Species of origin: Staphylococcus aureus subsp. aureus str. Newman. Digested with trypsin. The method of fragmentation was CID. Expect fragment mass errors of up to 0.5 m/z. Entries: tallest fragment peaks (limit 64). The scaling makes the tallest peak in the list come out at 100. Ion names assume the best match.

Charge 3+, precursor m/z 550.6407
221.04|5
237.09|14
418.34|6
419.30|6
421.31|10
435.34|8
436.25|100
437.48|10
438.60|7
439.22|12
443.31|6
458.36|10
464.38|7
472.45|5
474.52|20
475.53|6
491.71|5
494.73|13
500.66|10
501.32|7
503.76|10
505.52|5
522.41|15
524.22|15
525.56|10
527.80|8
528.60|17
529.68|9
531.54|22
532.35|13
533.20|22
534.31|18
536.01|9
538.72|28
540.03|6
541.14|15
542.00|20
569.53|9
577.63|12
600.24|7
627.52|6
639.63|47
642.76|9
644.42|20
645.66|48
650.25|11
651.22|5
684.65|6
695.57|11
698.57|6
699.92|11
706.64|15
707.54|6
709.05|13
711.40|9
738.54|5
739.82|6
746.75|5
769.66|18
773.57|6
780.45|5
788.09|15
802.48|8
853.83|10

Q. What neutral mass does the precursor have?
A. 1648.900 Da, i.e. (m/z − 1.00728) × 3.

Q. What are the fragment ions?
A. 474.52 y4, 531.54 y5 +G, 644.42 y6 +I, 773.57 y7 +E, 439.22 b8^2+, 503.76 b9^2+ +E, 645.66 b12^2+ +IGI, 627.52 y6-NH3, 475.53 y4 M+1

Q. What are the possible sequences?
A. NKVEAYATEIGITLK
Conf.: 99%

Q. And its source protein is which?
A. Aldehyde dehydrogenase (NWMN_1858, A0A0H3KDU5), residues 55 to 69.